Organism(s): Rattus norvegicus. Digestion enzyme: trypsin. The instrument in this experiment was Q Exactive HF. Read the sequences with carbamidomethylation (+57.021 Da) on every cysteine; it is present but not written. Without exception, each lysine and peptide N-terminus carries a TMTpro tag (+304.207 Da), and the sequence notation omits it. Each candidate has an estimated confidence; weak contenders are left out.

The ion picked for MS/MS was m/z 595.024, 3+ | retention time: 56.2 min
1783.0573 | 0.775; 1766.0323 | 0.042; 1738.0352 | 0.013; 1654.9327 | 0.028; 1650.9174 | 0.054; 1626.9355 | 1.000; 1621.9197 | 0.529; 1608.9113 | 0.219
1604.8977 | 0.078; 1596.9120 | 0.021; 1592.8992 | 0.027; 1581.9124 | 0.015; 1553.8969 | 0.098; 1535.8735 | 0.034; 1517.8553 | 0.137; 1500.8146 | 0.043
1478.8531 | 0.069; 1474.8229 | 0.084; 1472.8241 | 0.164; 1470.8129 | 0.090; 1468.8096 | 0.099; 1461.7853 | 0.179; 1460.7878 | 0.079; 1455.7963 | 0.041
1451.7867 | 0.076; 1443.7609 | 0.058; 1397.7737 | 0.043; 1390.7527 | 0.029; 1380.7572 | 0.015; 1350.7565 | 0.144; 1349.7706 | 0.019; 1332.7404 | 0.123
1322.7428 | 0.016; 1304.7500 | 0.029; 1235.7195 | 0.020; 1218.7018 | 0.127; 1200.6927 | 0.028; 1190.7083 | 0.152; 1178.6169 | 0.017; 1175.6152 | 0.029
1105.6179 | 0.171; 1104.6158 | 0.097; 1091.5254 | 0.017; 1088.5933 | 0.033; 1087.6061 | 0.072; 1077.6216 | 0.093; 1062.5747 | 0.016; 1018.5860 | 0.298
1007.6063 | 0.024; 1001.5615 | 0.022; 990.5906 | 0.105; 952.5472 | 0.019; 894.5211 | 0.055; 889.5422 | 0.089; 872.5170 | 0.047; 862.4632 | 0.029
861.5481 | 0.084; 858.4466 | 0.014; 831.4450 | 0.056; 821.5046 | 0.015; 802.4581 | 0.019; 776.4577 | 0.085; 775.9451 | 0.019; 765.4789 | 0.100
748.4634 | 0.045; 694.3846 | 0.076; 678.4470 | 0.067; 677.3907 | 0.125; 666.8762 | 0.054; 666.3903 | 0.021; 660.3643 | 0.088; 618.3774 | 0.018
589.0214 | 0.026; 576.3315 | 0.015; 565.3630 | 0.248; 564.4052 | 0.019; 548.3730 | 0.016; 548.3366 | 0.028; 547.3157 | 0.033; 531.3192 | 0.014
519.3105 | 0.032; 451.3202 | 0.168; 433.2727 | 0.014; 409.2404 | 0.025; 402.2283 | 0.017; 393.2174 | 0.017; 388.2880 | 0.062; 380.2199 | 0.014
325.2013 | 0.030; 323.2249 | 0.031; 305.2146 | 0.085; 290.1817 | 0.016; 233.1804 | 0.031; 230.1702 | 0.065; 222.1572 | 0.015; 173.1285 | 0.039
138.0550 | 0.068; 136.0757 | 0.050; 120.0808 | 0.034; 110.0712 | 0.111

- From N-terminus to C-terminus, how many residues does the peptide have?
  The peptide has 10 residues.

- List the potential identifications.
  RSEVLESLNK, very strong, 99%

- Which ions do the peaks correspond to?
  451.32 y1, 565.36 y2, 678.45 y3, 765.48 y4, 894.52 y5, 1007.61 y6, 1235.72 y8, 1322.74 y9, 677.39 b3, 776.46 b4, 889.54 b5, 1018.59 b6, 1105.62 b7, 1218.70 b8, 1332.74 b9, 666.88 b9++, 1304.75 y9-H2O, 531.32 b2-NH3, 660.36 b3-NH3, 380.22 b4-NH3++, 872.52 b5-NH3, 1001.56 b6-NH3, 1087.61 b7-H2O, 1088.59 b7-NH3, 1200.69 b8-H2O, 748.46 a4, 861.55 a5, 990.59 a6, 1077.62 a7, 1190.71 a8, 589.02 p-H2O+++, 1783.06 p, 305.21 intact tag

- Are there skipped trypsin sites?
  Yes, 1; the enzyme did not cut after R1.

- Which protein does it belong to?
  Alpha-1-macroglobulin (A1m, Q63041), residues 1177 to 1186; the same sequence is also encoded elsewhere (other genes: 1).